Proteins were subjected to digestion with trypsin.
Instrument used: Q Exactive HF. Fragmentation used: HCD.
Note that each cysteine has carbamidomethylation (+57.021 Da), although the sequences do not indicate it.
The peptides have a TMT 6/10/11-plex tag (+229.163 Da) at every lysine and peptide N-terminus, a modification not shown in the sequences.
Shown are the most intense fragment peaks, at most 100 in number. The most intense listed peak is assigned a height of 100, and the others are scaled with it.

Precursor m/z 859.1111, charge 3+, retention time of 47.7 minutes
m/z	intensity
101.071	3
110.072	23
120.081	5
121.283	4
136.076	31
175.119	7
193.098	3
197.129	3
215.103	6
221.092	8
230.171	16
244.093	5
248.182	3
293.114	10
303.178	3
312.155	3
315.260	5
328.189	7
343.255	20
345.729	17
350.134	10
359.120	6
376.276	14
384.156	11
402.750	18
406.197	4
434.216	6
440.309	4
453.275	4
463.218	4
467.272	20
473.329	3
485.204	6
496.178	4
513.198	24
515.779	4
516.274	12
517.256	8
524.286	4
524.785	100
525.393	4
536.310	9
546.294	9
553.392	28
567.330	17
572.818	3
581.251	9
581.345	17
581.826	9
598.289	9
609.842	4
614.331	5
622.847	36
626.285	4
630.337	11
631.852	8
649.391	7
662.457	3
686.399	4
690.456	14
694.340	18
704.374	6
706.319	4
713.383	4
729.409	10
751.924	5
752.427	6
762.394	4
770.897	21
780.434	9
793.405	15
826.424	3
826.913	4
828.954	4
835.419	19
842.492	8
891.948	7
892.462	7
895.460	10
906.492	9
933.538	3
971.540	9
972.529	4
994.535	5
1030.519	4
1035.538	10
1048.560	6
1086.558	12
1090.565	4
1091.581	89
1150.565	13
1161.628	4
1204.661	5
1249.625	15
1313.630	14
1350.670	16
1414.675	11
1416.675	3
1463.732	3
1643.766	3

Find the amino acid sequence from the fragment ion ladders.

The 3+ precursor ion, m/z 859.1111, has neutral mass 2574.311 Da.

y fragments, read from the C-terminus, starting with one water and one proton (19.018):
y1 175.119: +156.101 = R
y2 303.178: +128.059 = Q
y3 434.216: +131.038 = M
y4 581.251: +147.035 = M(+15.99)
y5 694.340: +113.089 = L/I
y6 793.405: +99.065 = V
y7 906.492: +113.087 = L/I
y8 1035.538: +129.046 = E
y9 1150.565: +115.027 = D
y10 1313.630: +163.065 = Y
y11 1414.675: +101.045 = T
The gap from the last y ion to the whole peptide (MH+) is 1160.64, which corresponds to residues not identified by this step

b fragments, read from the N-terminus, starting with one proton (1.007):
b1 343.255: +342.248 = L/I with the terminal +229.16
b2 440.309: +97.054 = P
b3 553.392: +113.083 = L/I
b4 690.456: +137.064 = H
b6 933.538: +243.082 = a gap that fits D + Q, or E + N, or G + W (order open)
b7 1048.560: +115.022 = D

Given the precursor mass, the b ion at 1048.560 and the y ion at 1414.675 break bonds that are 113.09 apart: L/I

Sequence with mass gaps: LPLH<gap 243.082>DLTYDELVLM[+15.9949]MQR. Each L may be isoleucine.

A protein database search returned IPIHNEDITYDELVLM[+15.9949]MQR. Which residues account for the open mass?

Gap 243.082 -> NE (243.086)
Total: 2574.302 Da calculated, 2574.311 Da from the precursor.

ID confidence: 85%
Other possibilities: IPIHNEDITYDELVLMM[+15.9949]QR, probability 10%
Labelled peaks (first sequence): 524.785 = b7++, 622.847 = b9-H2O++, 136.076 = imm Y, 553.392 = b3, 110.072 = imm H, 770.897 = b11++, 467.272 = b6++, 343.255 = b1, 835.419 = b12++, 402.750 = b5++, 694.340 = y5, 345.729 = b4++, 230.171 = tag ion, 1350.670 = y11-CH4SO, 793.405 = y6, 1249.625 = y10-CH4SO, 690.456 = b4, 1313.630 = y10, 1150.565 = y9, 1086.558 = y9-CH4SO, 516.274 = b7-NH3++, 1414.675 = y11, 630.337 = y5-CH4SO, 729.409 = y6-CH4SO, 1035.538 = y8, 581.251 = y4, 971.540 = y8-CH4SO, 906.492 = y7, 631.852 = b9++, 517.256 = y4-CH4SO, 842.492 = y7-CH4SO, 175.119 = y1, 1048.560 = b7, 434.216 = y3, 359.120 = int NED, 704.374 = b10-H2O++, 244.093 = int NE, 315.260 = a1, 826.913 = b12-NH3++, 496.178 = int HNED, 525.393 = a3, 515.779 = b7-H2O++, 706.319 = int PIHNED, 440.309 = b2, 713.383 = b10++, 303.178 = y2, 933.538 = b6, 572.818 = b8-NH3++, 662.457 = a4, 101.071 = imm Q